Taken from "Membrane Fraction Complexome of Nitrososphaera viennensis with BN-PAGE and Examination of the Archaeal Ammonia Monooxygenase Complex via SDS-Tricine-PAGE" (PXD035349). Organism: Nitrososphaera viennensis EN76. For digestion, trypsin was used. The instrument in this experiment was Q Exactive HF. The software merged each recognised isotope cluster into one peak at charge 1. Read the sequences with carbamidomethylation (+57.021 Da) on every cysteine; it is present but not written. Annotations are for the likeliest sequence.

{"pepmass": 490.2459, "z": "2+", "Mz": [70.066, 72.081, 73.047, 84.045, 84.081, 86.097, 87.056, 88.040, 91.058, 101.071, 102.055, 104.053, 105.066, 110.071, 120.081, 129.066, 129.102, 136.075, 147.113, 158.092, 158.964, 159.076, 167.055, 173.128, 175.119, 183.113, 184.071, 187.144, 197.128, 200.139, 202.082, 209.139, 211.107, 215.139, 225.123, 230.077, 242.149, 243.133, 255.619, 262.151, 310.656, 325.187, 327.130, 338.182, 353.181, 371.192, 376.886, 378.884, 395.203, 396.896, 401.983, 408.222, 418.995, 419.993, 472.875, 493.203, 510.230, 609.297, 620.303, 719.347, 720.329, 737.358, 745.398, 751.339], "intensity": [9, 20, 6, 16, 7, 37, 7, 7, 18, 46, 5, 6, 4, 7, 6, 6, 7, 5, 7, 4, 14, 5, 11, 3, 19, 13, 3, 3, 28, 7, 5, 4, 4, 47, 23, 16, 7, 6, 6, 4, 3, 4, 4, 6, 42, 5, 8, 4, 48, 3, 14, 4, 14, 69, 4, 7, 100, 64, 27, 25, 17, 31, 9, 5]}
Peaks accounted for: 175.12 y1 +R | 338.18 y2 +Y | 395.20 y3 +G | 510.23 y4 +N[Deamidated] | 255.62 y4²⁺ | 609.30 y5 +V | 737.36 y6 +Q | 243.13 b2 +EL | 371.19 b3 +Q | 158.09 y1-NH3 | 493.20 y4-NH3 | 720.33 y6-NH3 | 225.12 b2-H2O | 353.18 b3-H2O | 102.06 a1 | 215.14 a2 | 242.15 int(LQ) | 72.08 immonium V | 84.05 immonium E-H2O | 86.10 immonium L/I | 101.07 immonium Q | 136.08 immonium Y
Shortlist: {"ELQVN[Deamidated]GYR": "99%"}
Modifications: deamidation on N5
Molecular formula: C42H66N12O15
Theoretical neutral mass: 978.4771 Da
Mass error: +0.2 ppm
Matched intensity: 57%
Cleavages seen: 6 of 7
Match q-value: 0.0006
Organism: Nitrososphaera viennensis
Neutral mass: 978.477 Da
Residues the ladder does not order: E1-L2